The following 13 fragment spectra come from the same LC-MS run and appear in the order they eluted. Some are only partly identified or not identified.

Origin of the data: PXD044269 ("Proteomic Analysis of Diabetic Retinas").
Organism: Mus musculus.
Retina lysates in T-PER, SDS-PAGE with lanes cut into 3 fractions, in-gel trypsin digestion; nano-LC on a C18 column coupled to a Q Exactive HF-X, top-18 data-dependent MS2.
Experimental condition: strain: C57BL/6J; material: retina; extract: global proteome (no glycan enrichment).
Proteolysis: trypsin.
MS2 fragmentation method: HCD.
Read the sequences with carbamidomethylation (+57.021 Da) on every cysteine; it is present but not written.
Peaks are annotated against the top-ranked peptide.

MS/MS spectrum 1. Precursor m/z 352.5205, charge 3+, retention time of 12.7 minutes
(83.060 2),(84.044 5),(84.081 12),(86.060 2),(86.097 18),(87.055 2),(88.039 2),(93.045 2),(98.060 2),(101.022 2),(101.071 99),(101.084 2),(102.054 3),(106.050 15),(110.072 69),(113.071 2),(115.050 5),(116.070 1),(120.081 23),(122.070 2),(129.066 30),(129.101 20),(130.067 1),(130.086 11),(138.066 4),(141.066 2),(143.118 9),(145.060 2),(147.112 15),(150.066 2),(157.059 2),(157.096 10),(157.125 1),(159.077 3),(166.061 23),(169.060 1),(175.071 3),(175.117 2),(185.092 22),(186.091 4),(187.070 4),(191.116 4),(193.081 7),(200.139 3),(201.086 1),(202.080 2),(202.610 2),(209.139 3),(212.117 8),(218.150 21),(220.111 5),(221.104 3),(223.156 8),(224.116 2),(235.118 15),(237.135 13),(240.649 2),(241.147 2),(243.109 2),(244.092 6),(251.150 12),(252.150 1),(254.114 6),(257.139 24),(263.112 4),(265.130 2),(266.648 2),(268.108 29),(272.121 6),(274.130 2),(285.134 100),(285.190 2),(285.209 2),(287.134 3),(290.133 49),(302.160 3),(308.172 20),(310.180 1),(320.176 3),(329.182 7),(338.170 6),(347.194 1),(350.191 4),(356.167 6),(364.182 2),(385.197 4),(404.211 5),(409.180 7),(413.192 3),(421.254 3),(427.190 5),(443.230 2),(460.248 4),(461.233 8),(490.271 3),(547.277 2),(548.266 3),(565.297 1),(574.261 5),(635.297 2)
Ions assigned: 147.112 y1 +K; 218.150 y2 +A; 347.194 y3 +Q(+0.98); 404.211 y4 +G; 202.610 y4 2+; 461.233 y5 +G; 548.266 y6 +S; 635.297 y7 +S; 443.230 y9 2+ +HL; 308.172 b3 +AVH; 421.254 b4 +L; 129.101 y1-H2O; 130.086 y1-NH3; 200.139 y2-H2O; 329.182 y3-H2O; 490.271 b5-H2O; 143.118 a2; 202.080 int(SGG); 244.092 int(GGQ(+0.98)); 84.081 imm(K-NH3); 86.097 imm(L/I); 110.072 imm(H)
Peptide call: AVHLSSGGQ(+0.98)AK
Chance of being right: 98%
Monoisotopic mass: 1054.5407 Da; Cleavages seen: 9 of 10; Order not shown by the fragments: A1-V2

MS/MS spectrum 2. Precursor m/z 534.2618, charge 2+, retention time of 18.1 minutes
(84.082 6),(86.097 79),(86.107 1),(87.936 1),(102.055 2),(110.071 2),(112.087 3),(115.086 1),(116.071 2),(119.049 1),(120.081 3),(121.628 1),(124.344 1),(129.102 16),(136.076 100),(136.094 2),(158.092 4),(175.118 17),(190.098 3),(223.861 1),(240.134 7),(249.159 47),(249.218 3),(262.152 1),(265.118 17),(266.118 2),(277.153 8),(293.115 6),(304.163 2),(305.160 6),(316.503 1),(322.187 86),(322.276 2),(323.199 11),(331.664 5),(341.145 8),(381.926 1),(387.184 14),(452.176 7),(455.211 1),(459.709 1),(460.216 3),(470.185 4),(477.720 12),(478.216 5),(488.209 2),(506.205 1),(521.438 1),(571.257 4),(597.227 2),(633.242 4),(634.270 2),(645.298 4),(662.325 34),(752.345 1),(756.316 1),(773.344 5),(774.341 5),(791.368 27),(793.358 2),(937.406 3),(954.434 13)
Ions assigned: 175.118 y1 +R; 322.187 y2 +F; 662.325 y5 +KD(-18.01)D; 331.664 y5 2+; 791.368 y6 +E; 954.434 y7 +Y; 477.720 y7 2+; 277.153 b2 +IY; 158.092 y1-NH3; 305.160 y2-NH3; 645.298 y5-NH3; 773.344 y6-H2O; 774.341 y6-NH3; 387.184 y6-H2O 2+; 937.406 y7-NH3; 249.159 a2; 265.118 int(YE-CO); 293.115 int(YE); 341.145 int(KD(-18.01)D); 470.185 int(EKD(-18.01)D); 84.082 imm(K-NH3); 86.097 imm(L/I); 102.055 imm(E); 112.087 imm(R-NH3); 120.081 imm(F); 136.076 imm(Y)
Peptide call: IYEKD(-18.01)DFR
Chance of being right: 45%
Alternative assignments: IYEKDD(-18.01)FR, probability 45%
These differ only in where the modification sits.

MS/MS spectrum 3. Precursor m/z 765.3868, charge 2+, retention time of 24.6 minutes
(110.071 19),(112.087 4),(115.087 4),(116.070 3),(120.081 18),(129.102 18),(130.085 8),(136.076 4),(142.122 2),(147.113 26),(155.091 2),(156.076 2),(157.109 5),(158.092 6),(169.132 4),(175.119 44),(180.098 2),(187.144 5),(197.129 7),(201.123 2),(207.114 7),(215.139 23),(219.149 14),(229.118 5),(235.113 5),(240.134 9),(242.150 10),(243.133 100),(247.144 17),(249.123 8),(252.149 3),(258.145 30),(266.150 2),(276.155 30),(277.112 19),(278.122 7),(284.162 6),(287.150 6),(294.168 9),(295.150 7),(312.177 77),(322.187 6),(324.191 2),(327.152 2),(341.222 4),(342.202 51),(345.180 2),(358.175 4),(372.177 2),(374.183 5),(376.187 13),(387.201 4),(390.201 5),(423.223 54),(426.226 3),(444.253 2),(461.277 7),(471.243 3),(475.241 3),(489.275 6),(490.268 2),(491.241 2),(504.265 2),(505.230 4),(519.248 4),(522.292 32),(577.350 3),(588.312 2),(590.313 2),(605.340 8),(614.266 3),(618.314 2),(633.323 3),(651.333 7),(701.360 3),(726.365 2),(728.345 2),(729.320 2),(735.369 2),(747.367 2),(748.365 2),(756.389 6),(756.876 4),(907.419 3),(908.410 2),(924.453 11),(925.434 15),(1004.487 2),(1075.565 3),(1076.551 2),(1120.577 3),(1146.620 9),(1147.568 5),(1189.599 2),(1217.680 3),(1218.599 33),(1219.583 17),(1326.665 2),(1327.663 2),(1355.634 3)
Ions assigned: 175.119 y1 +R; 312.177 y2 +H; 729.320 y6; 925.434 y8 +PV; 215.139 b2 +LT; 605.340 b5 +SFR; 1218.599 b11; 1355.634 b12 +H; 157.109 y1-H2O; 158.092 y1-NH3; 294.168 y2-H2O; 295.150 y2-NH3; 908.410 y8-NH3; 197.129 b2-H2O; 284.162 b3-H2O; 588.312 b5-NH3; 187.144 a2; 1327.663 a12; 756.389 prec-H2O 2+; 756.876 prec-NH3 2+; 110.071 imm(H); 112.087 imm(R-NH3); 120.081 imm(F)
Peptide call: LTSFRPVACAN(+0.98)HR
Chance of being right: 65%

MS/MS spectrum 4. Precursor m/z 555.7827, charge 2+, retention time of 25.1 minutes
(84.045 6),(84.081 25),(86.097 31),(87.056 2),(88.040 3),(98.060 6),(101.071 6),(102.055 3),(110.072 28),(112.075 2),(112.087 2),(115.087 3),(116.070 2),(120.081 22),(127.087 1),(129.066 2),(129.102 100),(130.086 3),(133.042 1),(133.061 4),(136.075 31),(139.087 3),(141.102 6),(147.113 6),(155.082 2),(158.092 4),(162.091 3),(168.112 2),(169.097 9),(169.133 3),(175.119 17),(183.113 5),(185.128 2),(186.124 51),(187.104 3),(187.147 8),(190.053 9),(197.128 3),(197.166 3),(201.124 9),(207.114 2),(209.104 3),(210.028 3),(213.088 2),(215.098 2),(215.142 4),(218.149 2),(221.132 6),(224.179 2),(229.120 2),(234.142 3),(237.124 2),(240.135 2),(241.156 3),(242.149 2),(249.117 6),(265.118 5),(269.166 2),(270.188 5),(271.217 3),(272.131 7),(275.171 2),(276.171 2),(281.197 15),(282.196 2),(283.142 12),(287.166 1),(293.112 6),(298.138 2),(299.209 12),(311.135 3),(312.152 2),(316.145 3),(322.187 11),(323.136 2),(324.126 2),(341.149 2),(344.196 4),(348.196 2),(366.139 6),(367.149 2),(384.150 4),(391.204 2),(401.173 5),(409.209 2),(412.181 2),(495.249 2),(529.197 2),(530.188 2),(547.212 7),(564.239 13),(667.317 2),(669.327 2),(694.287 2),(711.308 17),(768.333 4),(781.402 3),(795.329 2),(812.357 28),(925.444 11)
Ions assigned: 175.119 y1 +R; 272.131 y2 +D(-18.01); 401.173 y3 +E; 564.239 y4 +Y; 711.308 y5 +F; 812.357 y6 +T; 925.444 y7 +I; 186.124 b2 +GK; 299.209 b3 +I; 158.092 y1-NH3; 384.150 y3-NH3; 547.212 y4-NH3; 694.287 y5-NH3; 795.329 y6-NH3; 168.112 b2-H2O; 169.097 b2-NH3; 281.197 b3-H2O; 271.217 a3; 265.118 int(YE-CO); 293.112 int(YE); 84.045 imm(E-H2O); 84.081 imm(K-NH3); 86.097 imm(L/I); 102.055 imm(E); 112.087 imm(R-NH3); 120.081 imm(F); 136.075 imm(Y)
Peptide call: GKITFYED(-18.01)R
Chance of being right: 85%
Alternative assignments: GKITFYE(-18.01)DR, probability 5%
These differ only in where the modification sits.
Monoisotopic mass: 1109.5506 Da; Cleavages seen: 7 of 8; Order not shown by the fragments: G1-K2

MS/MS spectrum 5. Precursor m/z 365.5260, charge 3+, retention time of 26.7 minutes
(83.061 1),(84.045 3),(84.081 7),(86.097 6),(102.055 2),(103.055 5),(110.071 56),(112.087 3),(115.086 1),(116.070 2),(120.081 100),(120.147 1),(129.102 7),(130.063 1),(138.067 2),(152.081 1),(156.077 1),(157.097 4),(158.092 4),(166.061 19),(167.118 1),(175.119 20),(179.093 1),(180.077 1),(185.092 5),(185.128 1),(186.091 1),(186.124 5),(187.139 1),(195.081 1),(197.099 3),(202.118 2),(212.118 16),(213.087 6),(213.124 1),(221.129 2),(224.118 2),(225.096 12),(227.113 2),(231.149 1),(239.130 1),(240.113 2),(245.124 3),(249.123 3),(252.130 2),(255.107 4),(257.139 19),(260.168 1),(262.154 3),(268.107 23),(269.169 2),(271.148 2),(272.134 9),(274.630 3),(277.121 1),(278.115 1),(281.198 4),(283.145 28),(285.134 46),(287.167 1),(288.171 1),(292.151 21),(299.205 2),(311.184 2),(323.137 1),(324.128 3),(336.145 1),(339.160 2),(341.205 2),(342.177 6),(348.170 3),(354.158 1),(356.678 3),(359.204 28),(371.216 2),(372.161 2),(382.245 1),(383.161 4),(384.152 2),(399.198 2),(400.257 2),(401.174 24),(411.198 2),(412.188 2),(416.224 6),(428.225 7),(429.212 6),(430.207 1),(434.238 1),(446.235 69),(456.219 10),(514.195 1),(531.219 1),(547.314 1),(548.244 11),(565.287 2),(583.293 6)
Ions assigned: 175.119 y1 +R; 272.134 y2 +D(-18.01); 401.174 y3 +E; 548.244 y4 +F; 274.630 y4 2+; 186.124 b2 +GK; 299.205 b3 +I; 400.257 b4 +T; 547.314 b5 +F; 158.092 y1-NH3; 255.107 y2-NH3; 383.161 y3-H2O; 384.152 y3-NH3; 531.219 y4-NH3; 339.160 y5-H2O 2+; 281.198 b3-H2O; 382.245 b4-H2O; 84.045 imm(E-H2O); 84.081 imm(K-NH3); 86.097 imm(L/I); 102.055 imm(E); 112.087 imm(R-NH3); 120.081 imm(F)
Peptide call: GKITFFED(-18.01)R
Chance of being right: 90%
Monoisotopic mass: 1093.5556 Da; Cleavages seen: 7 of 8; Order not shown by the fragments: G1-K2

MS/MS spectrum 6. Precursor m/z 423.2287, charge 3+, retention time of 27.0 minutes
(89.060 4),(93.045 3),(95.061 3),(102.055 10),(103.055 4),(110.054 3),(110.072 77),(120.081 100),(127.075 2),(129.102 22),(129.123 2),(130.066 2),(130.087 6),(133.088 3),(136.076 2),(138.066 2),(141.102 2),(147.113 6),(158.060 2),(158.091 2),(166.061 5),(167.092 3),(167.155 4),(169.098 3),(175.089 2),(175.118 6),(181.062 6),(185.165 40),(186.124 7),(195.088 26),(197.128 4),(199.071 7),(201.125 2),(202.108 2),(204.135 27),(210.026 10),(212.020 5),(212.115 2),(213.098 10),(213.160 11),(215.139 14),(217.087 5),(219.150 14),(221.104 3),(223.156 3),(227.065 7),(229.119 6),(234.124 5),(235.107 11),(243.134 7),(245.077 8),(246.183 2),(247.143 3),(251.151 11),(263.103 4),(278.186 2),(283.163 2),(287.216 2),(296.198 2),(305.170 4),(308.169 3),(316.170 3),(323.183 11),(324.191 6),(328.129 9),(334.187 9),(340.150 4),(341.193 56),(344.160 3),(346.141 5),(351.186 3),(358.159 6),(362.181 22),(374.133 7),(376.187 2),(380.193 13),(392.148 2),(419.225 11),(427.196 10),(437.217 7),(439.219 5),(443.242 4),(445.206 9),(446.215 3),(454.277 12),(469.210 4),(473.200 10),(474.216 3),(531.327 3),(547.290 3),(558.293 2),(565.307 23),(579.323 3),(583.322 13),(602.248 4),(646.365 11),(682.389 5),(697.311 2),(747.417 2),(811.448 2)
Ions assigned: none
Peptide call: unidentified

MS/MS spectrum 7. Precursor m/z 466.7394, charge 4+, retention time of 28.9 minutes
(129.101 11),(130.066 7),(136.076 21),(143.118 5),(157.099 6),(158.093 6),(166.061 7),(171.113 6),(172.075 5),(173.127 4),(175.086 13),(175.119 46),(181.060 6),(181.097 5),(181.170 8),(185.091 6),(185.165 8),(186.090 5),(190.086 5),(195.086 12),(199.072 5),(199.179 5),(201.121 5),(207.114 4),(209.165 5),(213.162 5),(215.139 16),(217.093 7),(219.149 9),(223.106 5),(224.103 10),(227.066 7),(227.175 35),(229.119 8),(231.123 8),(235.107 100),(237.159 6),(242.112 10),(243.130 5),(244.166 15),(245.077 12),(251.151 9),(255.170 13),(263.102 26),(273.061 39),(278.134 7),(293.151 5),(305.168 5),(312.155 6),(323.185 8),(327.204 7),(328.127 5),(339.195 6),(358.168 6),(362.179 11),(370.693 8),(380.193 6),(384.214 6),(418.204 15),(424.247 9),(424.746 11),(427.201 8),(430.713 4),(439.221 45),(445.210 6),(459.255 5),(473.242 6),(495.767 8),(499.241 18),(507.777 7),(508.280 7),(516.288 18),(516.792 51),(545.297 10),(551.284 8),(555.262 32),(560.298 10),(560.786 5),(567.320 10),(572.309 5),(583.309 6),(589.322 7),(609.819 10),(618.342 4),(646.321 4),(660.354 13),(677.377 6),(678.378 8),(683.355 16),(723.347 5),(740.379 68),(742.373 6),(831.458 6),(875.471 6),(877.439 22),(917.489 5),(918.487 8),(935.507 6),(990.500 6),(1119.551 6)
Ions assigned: 175.119 y1 +R; 418.204 y3 +NE; 555.262 y4 +H; 278.134 y4 2+; 683.355 y5 +K; 740.379 y6 +G; 370.693 y6 2+; 877.439 y7 +H; 439.221 y7 2+; 293.151 y7 3+; 495.767 y8 2+ +I; 1119.551 y9 +E; 609.819 y10 2+ +V; 255.170 b2 +(+42.01)-VL; 384.214 b3 +E; 499.241 b4 +D; 158.093 y1-NH3; 723.347 y6-NH3; 362.179 y6-NH3 2+; 430.713 y7-NH3 2+; 551.284 y9-H2O 2+; 237.159 b2-H2O; 227.175 a2; 323.185 int(HGK); 380.193 int(EIH)
Peptide call: (+42.01)-VLEDFVEIHGKHNER
Chance of being right: 85%
Monoisotopic mass: 1862.9275 Da; Cleavages seen: 12 of 14; Order not shown by the fragments: V1-L2, N13-E14

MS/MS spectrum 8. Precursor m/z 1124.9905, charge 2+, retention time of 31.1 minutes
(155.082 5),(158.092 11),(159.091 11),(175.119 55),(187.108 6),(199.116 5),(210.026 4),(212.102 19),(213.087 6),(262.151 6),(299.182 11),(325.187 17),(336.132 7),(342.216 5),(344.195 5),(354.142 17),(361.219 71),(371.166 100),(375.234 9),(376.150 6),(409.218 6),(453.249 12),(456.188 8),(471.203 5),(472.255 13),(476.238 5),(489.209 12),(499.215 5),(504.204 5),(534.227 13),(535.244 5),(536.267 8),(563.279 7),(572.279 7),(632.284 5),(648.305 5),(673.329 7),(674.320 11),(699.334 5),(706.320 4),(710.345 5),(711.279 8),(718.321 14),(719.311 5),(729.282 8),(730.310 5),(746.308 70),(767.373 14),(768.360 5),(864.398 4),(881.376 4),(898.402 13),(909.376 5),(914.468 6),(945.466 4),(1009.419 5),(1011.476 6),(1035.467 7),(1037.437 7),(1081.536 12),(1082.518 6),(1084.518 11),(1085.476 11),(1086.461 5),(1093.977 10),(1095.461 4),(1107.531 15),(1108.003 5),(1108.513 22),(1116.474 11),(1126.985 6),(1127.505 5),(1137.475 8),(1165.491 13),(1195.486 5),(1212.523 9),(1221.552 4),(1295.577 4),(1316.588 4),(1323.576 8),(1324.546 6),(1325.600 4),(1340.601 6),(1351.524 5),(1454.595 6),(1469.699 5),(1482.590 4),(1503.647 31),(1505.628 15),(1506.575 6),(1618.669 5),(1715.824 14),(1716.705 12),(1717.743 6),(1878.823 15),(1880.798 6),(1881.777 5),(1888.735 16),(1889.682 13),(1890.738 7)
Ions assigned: 175.119 y1 +R; 361.219 y3 +SV; 476.238 y4 +D; 563.279 y5 +S; 710.345 y6 +F; 767.373 y7 +G; 898.402 y8 +M; 1212.523 y10 +QW; 1340.601 y11 +Q; 1503.647 y12 +Y; 1618.669 y13 +D; 1878.823 y15 +YP; 199.116 b1 +(+42.01)-R; 371.166 b3 +GD; 534.227 b4 +Y; 746.308 b6 +PD; 909.376 b7 +Y; 1037.437 b8 +Q; 1165.491 b9 +Q; 1482.590 b11 +WM; 1888.735 b15; 158.092 y1-NH3; 344.195 y3-NH3; 881.376 y8-NH3; 1323.576 y11-NH3; 354.142 b3-NH3; 729.282 b6-NH3; 1116.474 prec-NH3 2+; 187.108 int(SV); 213.087 int(PD); 376.150 int(DYP); 504.204 int(PDYQ); 159.091 imm(W)
Peptide call: (+42.01)-RGDYPDYQQWMGFSDSVR
Chance of being right: 90%
Monoisotopic mass: 2247.9644 Da; Cleavages seen: 15 of 17; Order not shown by the fragments: G2-D3, S16-V17

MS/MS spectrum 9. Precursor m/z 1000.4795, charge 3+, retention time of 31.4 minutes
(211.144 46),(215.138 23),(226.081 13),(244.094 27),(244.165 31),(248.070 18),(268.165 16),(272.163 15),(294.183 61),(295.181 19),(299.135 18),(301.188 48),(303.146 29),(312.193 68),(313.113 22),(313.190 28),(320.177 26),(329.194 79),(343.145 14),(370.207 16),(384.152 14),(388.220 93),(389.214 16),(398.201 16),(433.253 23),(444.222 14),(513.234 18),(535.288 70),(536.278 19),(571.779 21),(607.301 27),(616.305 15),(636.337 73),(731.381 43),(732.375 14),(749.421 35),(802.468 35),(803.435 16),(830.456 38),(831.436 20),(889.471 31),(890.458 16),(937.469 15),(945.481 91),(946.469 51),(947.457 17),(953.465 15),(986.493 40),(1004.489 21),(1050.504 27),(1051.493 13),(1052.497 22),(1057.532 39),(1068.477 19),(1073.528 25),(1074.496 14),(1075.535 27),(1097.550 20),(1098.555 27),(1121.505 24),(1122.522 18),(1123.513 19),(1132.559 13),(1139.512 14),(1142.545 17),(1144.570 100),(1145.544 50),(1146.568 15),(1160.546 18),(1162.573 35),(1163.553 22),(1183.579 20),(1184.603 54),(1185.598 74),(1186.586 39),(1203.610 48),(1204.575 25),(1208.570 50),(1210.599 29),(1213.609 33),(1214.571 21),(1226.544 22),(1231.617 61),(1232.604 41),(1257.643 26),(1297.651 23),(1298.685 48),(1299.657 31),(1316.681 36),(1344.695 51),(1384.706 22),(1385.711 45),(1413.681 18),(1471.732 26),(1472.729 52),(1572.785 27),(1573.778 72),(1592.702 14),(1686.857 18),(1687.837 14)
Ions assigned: none
Peptide call: no reliable match

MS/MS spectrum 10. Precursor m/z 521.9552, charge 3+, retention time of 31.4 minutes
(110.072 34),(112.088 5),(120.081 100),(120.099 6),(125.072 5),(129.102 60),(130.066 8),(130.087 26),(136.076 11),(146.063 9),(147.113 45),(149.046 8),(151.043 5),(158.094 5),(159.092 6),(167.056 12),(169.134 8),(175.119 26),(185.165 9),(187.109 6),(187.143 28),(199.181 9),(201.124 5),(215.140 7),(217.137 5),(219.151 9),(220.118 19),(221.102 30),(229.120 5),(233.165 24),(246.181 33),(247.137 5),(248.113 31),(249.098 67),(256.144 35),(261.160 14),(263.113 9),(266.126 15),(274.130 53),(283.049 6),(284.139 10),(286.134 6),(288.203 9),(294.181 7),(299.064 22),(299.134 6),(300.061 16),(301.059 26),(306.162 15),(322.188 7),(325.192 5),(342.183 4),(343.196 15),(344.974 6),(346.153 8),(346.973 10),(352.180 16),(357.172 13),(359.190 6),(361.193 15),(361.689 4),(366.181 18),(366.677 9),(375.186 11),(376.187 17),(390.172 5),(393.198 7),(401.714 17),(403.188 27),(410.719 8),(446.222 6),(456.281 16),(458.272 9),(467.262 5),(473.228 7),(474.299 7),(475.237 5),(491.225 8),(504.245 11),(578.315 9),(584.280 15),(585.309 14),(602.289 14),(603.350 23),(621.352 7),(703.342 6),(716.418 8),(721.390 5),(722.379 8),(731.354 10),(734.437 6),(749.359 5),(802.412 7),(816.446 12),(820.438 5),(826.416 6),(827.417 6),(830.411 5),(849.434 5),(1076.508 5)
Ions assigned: none
Peptide call: unidentified

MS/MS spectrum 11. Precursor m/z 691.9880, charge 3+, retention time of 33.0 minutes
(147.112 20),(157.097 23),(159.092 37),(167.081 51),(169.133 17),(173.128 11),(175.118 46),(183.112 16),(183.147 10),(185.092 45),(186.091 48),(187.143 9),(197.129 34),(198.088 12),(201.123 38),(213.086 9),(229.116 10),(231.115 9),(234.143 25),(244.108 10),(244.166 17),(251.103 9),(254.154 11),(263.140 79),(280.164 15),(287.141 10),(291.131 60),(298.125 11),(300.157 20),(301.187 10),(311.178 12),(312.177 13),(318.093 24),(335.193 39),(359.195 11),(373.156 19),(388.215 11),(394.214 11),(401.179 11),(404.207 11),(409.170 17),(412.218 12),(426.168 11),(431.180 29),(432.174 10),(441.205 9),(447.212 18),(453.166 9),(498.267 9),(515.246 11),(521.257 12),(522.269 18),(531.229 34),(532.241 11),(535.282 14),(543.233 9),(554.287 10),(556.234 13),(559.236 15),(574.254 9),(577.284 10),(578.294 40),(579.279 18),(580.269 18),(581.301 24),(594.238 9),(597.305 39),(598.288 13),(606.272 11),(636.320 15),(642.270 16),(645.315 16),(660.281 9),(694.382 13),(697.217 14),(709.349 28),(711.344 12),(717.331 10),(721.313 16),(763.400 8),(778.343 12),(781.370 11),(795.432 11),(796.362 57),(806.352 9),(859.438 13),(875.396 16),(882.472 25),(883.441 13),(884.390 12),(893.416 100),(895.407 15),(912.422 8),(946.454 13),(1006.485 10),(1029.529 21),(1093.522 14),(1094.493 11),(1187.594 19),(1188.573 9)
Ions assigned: 147.112 y1 +K; 234.143 y2 +S; 335.193 y3 +T; 578.294 y5 +GW; 796.362 y7 +SM; 893.416 y8 +P; 447.212 y8 2+; 1006.485 y9 +L; 1093.522 y10 +S; 291.131 b2 +FE(+14.02); 606.272 b5 +LSD; 721.313 b6 +D; 159.092 y3-H2O 2+; 778.343 y7-H2O; 875.396 y8-H2O; 263.140 a2; 318.093 int(SDD); 660.281 int(PSMGWT)
Peptide call: FE(+14.02)LSDDYPSLPSMGWTSK
Chance of being right: 90%
Monoisotopic mass: 2072.9401 Da; Cleavages seen: 11 of 17; Order not shown by the fragments: F1-E2, L3-D5, Y7-P8, S12-M13, G14-W15

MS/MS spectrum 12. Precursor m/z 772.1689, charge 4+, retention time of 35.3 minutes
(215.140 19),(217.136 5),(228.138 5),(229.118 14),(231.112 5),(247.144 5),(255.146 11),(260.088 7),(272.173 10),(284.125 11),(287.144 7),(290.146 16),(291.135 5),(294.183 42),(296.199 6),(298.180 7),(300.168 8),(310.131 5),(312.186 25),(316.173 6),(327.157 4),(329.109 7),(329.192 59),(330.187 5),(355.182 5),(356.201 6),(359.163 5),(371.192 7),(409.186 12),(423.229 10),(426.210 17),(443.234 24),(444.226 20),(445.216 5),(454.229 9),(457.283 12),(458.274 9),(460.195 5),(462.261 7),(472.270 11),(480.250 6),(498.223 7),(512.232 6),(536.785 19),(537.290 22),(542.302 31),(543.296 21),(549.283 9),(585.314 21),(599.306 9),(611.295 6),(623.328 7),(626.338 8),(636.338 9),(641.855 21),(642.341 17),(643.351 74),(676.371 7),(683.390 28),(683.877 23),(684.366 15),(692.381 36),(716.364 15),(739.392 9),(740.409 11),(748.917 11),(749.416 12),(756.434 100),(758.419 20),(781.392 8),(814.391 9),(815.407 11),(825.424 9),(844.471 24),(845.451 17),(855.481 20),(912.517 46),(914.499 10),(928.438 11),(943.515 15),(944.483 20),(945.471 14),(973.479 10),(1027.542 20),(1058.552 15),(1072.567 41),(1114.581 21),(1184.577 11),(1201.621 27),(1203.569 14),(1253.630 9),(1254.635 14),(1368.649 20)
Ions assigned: none
Peptide call: unidentified

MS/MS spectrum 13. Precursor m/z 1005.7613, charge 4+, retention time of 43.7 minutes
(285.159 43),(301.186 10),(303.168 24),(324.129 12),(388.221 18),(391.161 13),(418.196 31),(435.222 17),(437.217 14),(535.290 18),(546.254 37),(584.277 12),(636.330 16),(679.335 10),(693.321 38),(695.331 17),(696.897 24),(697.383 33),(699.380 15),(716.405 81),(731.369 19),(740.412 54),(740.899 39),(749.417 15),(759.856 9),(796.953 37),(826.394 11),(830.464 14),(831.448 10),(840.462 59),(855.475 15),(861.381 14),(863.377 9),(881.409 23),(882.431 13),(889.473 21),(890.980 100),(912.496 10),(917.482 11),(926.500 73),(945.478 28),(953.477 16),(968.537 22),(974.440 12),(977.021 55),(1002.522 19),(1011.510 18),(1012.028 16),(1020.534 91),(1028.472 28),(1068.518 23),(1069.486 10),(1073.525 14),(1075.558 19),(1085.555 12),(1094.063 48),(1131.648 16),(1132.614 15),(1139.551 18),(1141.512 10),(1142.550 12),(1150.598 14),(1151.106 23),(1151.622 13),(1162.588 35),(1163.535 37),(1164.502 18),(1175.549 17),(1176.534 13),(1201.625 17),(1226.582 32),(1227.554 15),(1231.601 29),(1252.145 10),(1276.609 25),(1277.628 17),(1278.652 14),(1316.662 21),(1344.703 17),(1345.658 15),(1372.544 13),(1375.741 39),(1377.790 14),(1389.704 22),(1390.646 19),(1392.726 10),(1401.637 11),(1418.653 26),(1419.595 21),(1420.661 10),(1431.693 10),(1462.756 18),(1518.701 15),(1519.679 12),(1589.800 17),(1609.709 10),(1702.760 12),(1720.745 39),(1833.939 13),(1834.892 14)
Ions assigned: 716.405 y6; 696.897 y11 2+; 740.412 y12 2+ +S; 796.953 y13 2+ +L; 840.462 y14 2+ +S; 890.980 y15 2+ +T; 926.500 y16 2+ +A; 977.021 y17 2+ +T; 1020.534 y18 2+ +S; 1094.063 y19 2+ +F; 1201.625 y31 3+; 303.168 b2 +(+42.01)-LF; 418.196 b3 +D; 546.254 b4 +Q; 693.321 b5 +F; 1163.535 b9; 1276.609 b10 +L; 1389.704 b11 +L; 1518.701 b12 +E; 759.856 b12 2+; 699.380 y6-NH3; 855.475 y7-NH3; 1131.648 y9-NH3; 1375.741 y11-NH3; 1462.756 y12-NH3; 831.448 y14-H2O 2+; 968.537 y17-NH3 2+; 1012.028 y18-NH3 2+; 1085.555 y19-NH3 2+; 285.159 b2-H2O; 1702.760 b14-H2O; 324.129 int(GEH); 391.161 int(FDQ)
Peptide call: (+42.01)-LFDQFFGEHLLESDLFSTATSLSPFYLRPPSFLR
Chance of being right: 85%
Monoisotopic mass: 4019.0145 Da; Cleavages seen: 18 of 33; Order not shown by the fragments: L1-F2, F6-H9, S13-L15, P24-R28, P29-R34